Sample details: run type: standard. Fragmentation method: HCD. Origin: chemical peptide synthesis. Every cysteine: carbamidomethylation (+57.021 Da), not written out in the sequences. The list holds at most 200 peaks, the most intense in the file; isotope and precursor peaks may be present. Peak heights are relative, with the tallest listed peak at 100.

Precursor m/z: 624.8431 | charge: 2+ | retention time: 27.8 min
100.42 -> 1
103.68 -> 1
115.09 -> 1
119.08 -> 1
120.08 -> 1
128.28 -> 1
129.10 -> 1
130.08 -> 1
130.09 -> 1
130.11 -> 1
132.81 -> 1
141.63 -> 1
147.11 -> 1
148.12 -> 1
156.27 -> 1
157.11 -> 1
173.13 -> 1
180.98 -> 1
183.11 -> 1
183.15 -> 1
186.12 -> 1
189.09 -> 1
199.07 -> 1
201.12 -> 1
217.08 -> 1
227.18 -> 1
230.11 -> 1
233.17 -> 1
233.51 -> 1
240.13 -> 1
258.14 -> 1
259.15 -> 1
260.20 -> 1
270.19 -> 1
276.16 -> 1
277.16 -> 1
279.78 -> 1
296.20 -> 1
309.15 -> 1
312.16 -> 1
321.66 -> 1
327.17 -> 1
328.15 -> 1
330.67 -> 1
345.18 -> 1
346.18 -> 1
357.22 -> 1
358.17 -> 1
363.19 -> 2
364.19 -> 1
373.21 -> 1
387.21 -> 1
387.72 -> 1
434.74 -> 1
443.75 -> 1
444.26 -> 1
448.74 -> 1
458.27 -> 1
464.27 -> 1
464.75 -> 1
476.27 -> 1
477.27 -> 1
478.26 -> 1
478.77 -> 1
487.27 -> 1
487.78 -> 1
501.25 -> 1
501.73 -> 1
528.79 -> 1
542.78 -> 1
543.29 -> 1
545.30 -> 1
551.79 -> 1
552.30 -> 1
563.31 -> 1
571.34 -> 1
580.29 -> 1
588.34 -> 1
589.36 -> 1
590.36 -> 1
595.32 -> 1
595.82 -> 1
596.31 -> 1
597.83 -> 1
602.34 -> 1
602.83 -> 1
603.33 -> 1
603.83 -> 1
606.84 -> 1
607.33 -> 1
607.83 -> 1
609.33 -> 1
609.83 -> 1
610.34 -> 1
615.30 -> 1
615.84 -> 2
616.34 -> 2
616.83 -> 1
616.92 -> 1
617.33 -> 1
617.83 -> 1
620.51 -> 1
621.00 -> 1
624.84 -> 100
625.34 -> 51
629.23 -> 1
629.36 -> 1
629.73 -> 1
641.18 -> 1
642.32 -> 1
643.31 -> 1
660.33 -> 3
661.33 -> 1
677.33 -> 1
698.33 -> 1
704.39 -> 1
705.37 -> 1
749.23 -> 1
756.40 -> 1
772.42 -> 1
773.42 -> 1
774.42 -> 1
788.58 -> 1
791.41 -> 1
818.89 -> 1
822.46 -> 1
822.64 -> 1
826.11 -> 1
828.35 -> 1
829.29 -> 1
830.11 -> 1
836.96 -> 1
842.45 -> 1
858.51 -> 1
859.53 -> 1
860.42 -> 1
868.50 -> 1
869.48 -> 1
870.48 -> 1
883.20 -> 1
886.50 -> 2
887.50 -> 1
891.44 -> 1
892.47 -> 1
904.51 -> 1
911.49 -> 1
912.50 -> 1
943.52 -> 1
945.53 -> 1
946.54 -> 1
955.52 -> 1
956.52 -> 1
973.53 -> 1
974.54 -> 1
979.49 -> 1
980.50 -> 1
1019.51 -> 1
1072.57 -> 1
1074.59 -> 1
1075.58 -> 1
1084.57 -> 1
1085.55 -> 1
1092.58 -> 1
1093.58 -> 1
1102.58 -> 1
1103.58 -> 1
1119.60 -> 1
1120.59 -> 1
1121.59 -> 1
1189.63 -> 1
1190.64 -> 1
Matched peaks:
y1: 147.11
y2: 276.16
y3: 363.19
y4: 476.27
y5: 589.36
y6: 704.39
y7: 791.41
y8: 892.47
y9: 979.49
y10: 1092.58
b2: 270.19
b3: 357.22
b4: 458.27
b5: 545.30
b6: 660.33
b6 2+: 330.67
b7: 773.42
b7 2+: 387.21
b8: 886.50
b8 2+: 443.75
b9: 973.53
b9 2+: 487.27
b10: 1102.58
b10 2+: 551.79
y1-H2O: 129.10
y1-NH3: 130.09
y2-H2O: 258.14
y3-H2O: 345.18
y5-H2O: 571.34
b6-H2O: 642.32
b6-NH3: 643.31
b6-H2O 2+: 321.66
b8-H2O: 868.50
b8-NH3: 869.48
b8-H2O 2+: 434.74
b9-H2O: 955.52
b9-H2O 2+: 478.26
b10-H2O: 1084.57
b10-NH3: 1085.55
b10-H2O 2+: 542.78
a8: 858.51
a9: 945.53
a10: 1074.59
precursor-H2O 2+: 615.84
precursor-NH3 2+: 616.34
precursor 2+: 624.84
int. IS-CO: 173.13
int. IS-H2O: 183.11
int. ST: 189.09
int. SE-H2O: 199.07
int. IS: 201.12
int. SE: 217.08
int. IL: 227.18
y1-H2O M+1: 130.11
y1 M+1: 148.12
y2-H2O M+1: 259.15
y2 M+1: 277.16
y3-H2O M+1: 346.18
y3 M+1: 364.19
b7 2+ M+1: 387.72
b8 2+ M+1: 444.26
y4 M+1: 477.27
b9-H2O 2+ M+1: 478.77
b10 2+ M+1: 552.30
y5 M+1: 590.36
precursor-NH3 2+ M+1: 616.83
precursor-NH3 2+ M+2: 617.33
precursor-NH3 2+ M+3: 617.83
precursor 2+ M+1: 625.34
b6 M+1: 661.33
b7 M+1: 774.42
b8-NH3 M+1: 870.48
b8 M+1: 887.50
a9 M+1: 946.54
b9-H2O M+1: 956.52
b9 M+1: 974.54
y9 M+1: 980.50
a10 M+1: 1075.58
y10 M+1: 1093.58
b10 M+1: 1103.58
Peptide: RISTSDILSEK
Reliability: near certain, 99%
Mods: none
Molecular formula: C52H93N15O20
Monoisotopic mass: 1247.6721 Da
Precursor mass error: -0.4 ppm
Share of listed intensity explained: 97%
Bonds covered: 10 of 10